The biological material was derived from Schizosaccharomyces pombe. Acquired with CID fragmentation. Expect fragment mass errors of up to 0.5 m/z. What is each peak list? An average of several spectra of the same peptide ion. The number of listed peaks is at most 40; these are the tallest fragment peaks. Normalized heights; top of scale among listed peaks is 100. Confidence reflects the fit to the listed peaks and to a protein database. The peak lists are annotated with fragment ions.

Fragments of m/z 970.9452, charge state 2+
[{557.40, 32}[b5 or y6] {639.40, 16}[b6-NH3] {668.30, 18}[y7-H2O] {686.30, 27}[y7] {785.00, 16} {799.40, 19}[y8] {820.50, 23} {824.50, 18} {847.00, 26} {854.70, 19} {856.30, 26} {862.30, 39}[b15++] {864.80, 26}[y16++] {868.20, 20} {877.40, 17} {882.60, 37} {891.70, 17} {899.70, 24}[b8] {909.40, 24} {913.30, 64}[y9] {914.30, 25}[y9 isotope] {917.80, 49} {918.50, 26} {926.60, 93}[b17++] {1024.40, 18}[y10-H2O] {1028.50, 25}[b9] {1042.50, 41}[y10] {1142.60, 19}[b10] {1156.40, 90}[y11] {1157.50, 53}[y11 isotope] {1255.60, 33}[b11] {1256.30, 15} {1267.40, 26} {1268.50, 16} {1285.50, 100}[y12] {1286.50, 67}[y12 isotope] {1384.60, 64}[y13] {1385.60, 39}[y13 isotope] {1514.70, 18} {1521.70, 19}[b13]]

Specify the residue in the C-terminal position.
A, alanine.

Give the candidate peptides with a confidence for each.
  IVTNEVENENIEHSDGAA, confident, 99%

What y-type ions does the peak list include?
y7, y8, y9, y10, y11, y12, y13 and y16.

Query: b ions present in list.
b8, b9, b10, b11, b13, b15 and b17.

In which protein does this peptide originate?
Probable sulfate permease C3H7.02 (SPBC3H7.02, O74377), residues 860 to 877.